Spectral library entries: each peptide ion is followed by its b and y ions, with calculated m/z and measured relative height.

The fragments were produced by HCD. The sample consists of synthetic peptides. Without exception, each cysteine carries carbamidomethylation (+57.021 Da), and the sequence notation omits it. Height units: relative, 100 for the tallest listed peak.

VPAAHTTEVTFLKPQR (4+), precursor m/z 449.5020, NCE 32
[400.230, 100%] = y(3)
[528.325, 41%] = y(4)
[641.409, 32%] = y(5)
[175.119, 22%] = y(1)
[565.977, 19%] = y(15)³⁺
[788.478, 18%] = y(6)
[889.525, 17%] = y(7)
[445.266, 16%] = y(7)²⁺
[660.370, 16%] = y(11)²⁺
[197.128, 15%] = b(2)
[609.846, 15%] = y(10)²⁺
[533.626, 14%] = y(14)³⁺
[559.322, 14%] = y(9)²⁺
[486.268, 11%] = y(12)³⁺
[494.801, 11%] = y(8)²⁺
[200.619, 9%] = y(3)²⁺
[394.742, 9%] = y(6)²⁺
[509.947, 6%] = y(13)³⁺
[807.400, 6%] = b(8)
[404.203, 5%] = b(8)²⁺
[728.899, 5%] = y(12)²⁺
[764.418, 5%] = y(13)²⁺
[264.666, 4%] = y(4)²⁺
[303.178, 4%] = y(2)
[321.208, 4%] = y(5)²⁺
[799.936, 4%] = y(14)²⁺
[988.594, 4%] = y(8)
[339.203, 3%] = b(4)
[1218.684, 3%] = y(10)

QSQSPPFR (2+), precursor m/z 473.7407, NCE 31
[516.293, 100%] = y(4)
[603.325, 64%] = y(5)
[419.240, 33%] = y(3)
[731.383, 29%] = y(6)
[258.650, 25%] = y(4)²⁺
[818.416, 17%] = y(7)
[175.119, 13%] = y(1)
[216.098, 13%] = b(2)
[322.187, 5%] = y(2)
[344.156, 2%] = b(3)

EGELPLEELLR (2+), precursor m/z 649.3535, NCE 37
[869.509, 100%] = y(7)
[316.114, 25%] = b(3)
[659.372, 19%] = y(5)
[772.456, 15%] = y(6)
[187.071, 13%] = b(2)
[175.119, 11%] = y(1)
[435.258, 11%] = y(7)²⁺
[530.330, 11%] = y(4)
[401.287, 7%] = y(3)
[982.593, 6%] = y(8)
[288.203, 3%] = y(2)

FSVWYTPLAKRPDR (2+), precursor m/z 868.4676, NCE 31
[175.119, 100%] = y(1)
[1561.816, 39%] = b(13)
[387.199, 25%] = y(3)
[701.883, 25%] = y(11)²⁺
[952.569, 22%] = y(8)
[235.108, 14%] = b(2)
[476.788, 14%] = y(8)²⁺
[520.255, 11%] = b(4)
[334.176, 10%] = b(3)
[751.417, 10%] = y(12)²⁺
[1216.680, 10%] = y(10)
[794.933, 9%] = y(13)²⁺
[527.312, 8%] = y(9)²⁺
[1349.736, 8%] = b(11)
[608.844, 7%] = y(10)²⁺
[683.319, 6%] = b(5)
[781.412, 5%] = b(13)²⁺
[742.432, 3%] = y(6)
[784.366, 3%] = b(6)
[1402.759, 2%] = y(11)

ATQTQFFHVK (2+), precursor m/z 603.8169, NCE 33
[906.483, 100%] = y(7)
[147.113, 81%] = y(1)
[677.377, 53%] = y(5)
[383.240, 48%] = y(3)
[805.436, 38%] = y(6)
[530.309, 36%] = y(4)
[173.092, 32%] = b(2)
[1034.542, 32%] = y(8)
[246.181, 21%] = y(2)
[301.151, 11%] = b(3)
[568.298, 9%] = y(9)²⁺
[402.198, 6%] = b(4)

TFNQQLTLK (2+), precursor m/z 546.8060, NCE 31
[844.489, 100%] = y(7)
[249.123, 30%] = b(2)
[361.245, 23%] = y(3)
[730.446, 19%] = y(6)
[602.387, 17%] = y(5)
[147.113, 16%] = y(1)
[474.329, 16%] = y(4)
[260.197, 11%] = y(2)
[991.557, 5%] = y(8)
[363.166, 4%] = b(3)
[422.748, 4%] = y(7)²⁺
[496.282, 4%] = y(8)²⁺
[491.225, 3%] = b(4)
[619.283, 1%] = b(5)

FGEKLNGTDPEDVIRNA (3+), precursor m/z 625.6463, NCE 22
[457.241, 100%] = y(8)²⁺
[962.458, 39%] = b(9)
[481.733, 32%] = b(9)²⁺
[687.378, 22%] = y(6)
[913.474, 21%] = y(8)
[473.283, 16%] = y(4)
[514.754, 12%] = y(9)²⁺
[652.294, 12%] = b(12)²⁺
[572.352, 10%] = y(5)
[360.199, 9%] = y(3)
[594.780, 9%] = b(11)²⁺
[701.828, 7%] = b(13)²⁺
[816.421, 7%] = y(7)
[836.420, 7%] = b(15)²⁺
[847.431, 7%] = b(8)
[530.259, 4%] = b(10)²⁺
[689.362, 4%] = b(6)
[204.098, 3%] = y(2)
[205.097, 3%] = b(2)
[758.370, 3%] = b(14)²⁺
[864.432, 3%] = y(16)²⁺
[1028.501, 3%] = y(9)
[424.219, 2%] = b(8)²⁺
[575.319, 2%] = b(5)
[746.383, 2%] = b(7)
[771.400, 2%] = y(14)²⁺
[835.921, 2%] = y(15)²⁺
[286.679, 1%] = y(5)²⁺
[462.235, 1%] = b(4)

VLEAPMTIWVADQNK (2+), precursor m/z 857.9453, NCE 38
[213.160, 100%] = b(2)
[575.278, 51%] = y(5)
[860.426, 40%] = y(7)
[342.202, 39%] = b(3)
[674.347, 29%] = y(6)
[504.241, 24%] = y(4)
[261.156, 17%] = y(2)
[1302.651, 16%] = y(11)
[389.214, 14%] = y(3)
[1074.558, 12%] = y(9)
[973.510, 11%] = y(8)
[413.239, 7%] = b(4)
[147.113, 4%] = y(1)
[1205.598, 4%] = y(10)
[1373.688, 2%] = y(12)
[687.348, 1%] = y(12)²⁺

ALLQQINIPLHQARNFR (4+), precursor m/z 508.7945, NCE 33
[569.815, 100%] = y(9)²⁺
[683.379, 29%] = y(11)²⁺
[739.921, 17%] = y(12)²⁺
[803.950, 17%] = y(13)²⁺
[185.128, 12%] = b(2)
[626.357, 9%] = y(10)²⁺
[464.747, 8%] = y(7)²⁺
[380.212, 7%] = y(9)³⁺
[521.289, 6%] = y(8)²⁺
[175.119, 3%] = y(1)
[298.213, 2%] = b(3)
[554.330, 2%] = b(5)
[396.217, 1%] = y(6)²⁺
[426.271, 1%] = b(4)
[667.414, 1%] = b(6)
[781.457, 1%] = b(7)

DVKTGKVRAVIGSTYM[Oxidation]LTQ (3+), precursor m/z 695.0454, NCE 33
[147.076, 100%] = y(1)
[248.124, 49%] = y(2)
[788.446, 25%] = b(15)²⁺
[706.915, 24%] = b(14)²⁺
[861.964, 21%] = b(16)²⁺
[343.198, 8%] = b(3)
[444.245, 6%] = b(4)
[656.391, 5%] = b(13)²⁺
[215.103, 4%] = b(2)
[918.506, 4%] = b(17)²⁺
[584.364, 3%] = b(11)²⁺
[361.208, 2%] = y(3)
[501.267, 2%] = b(5)
[527.822, 2%] = b(10)²⁺
[612.875, 2%] = b(12)²⁺
[629.362, 2%] = b(6)
[969.030, 2%] = b(18)²⁺
[1054.637, 2%] = b(10)

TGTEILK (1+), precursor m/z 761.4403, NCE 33
[389.167, 100%] = b(4)
[502.251, 50%] = b(5)
[260.197, 35%] = y(2)
[373.281, 24%] = y(3)
[260.124, 21%] = b(3)
[147.113, 20%] = y(1)
[615.335, 11%] = b(6)
[159.076, 9%] = b(2)
[502.324, 7%] = y(4)
[603.371, 7%] = y(5)
[660.393, 5%] = y(6)

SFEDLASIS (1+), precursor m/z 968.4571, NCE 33
[479.177, 100%] = b(4)
[235.108, 62%] = b(2)
[592.261, 33%] = b(5)
[364.150, 32%] = b(3)
[663.298, 19%] = b(6)
[750.330, 10%] = b(7)
[219.134, 5%] = y(2)

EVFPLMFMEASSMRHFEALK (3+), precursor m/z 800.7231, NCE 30
[1012.991, 100%] = y(17)²⁺
[907.923, 76%] = y(15)²⁺
[842.403, 57%] = y(14)²⁺
[229.118, 44%] = b(2)
[964.465, 40%] = y(16)²⁺
[1086.526, 27%] = y(18)²⁺
[768.869, 22%] = y(13)²⁺
[331.234, 11%] = y(3)
[147.113, 9%] = y(1)
[638.827, 7%] = y(11)²⁺
[703.348, 7%] = y(12)²⁺
[1205.609, 7%] = y(10)
[1276.647, 7%] = y(11)
[376.187, 6%] = b(3)
[460.277, 6%] = y(4)
[1405.689, 6%] = y(12)
[260.197, 4%] = y(2)
[607.345, 4%] = y(5)
[744.404, 4%] = y(6)
[1118.578, 4%] = y(9)
[1536.730, 3%] = y(13)
[1683.798, 2%] = y(14)
[603.308, 1%] = y(10)²⁺